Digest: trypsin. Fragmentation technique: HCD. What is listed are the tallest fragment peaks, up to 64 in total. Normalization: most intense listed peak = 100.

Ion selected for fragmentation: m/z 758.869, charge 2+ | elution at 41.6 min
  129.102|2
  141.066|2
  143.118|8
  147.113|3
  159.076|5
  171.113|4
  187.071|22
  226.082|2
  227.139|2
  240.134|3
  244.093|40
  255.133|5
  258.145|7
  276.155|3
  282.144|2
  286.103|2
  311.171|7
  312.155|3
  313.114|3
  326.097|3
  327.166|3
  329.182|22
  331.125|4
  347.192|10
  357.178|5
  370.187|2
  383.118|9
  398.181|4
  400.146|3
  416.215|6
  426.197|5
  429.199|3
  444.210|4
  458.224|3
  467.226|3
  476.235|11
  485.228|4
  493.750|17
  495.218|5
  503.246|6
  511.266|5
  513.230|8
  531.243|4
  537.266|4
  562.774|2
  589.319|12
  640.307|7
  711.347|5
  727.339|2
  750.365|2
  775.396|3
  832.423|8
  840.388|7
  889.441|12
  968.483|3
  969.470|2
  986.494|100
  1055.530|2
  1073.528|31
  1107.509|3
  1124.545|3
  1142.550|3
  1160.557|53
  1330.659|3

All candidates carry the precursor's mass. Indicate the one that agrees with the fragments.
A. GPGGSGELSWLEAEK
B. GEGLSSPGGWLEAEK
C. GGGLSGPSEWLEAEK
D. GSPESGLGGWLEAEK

GEGLSSPGGWLEAEK, option B. Counting the matched b and y ions gives 6 for A, 19 for B, 6 for C and 8 for D.

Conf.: confident, 99%
Annotation: y1 147.113, y2 276.155, y3 347.192, y4 476.235, y5 589.319, y6 775.396, y7 832.423, y8 889.441, y9 986.494, y9²⁺ 493.750, y10 1073.528, y10²⁺ 537.266, y11 1160.557, y13 1330.659, b2 187.071, b3 244.093, b4 357.178, b5 444.210, b6 531.243, y1-H2O 129.102, y2-H2O 258.145, y3-H2O 329.182, y4-H2O 458.224, y9-H2O 968.483, y9-NH3 969.470, y11-H2O 1142.550, b3-H2O 226.082, b5-H2O 426.197, b6-H2O 513.230, a2 159.076, a5 416.215, a6 503.246, internal GL-CO 143.118, internal GL 171.113, internal PGGW 398.181, internal PGGWL 511.266, internal PGGWLE 640.307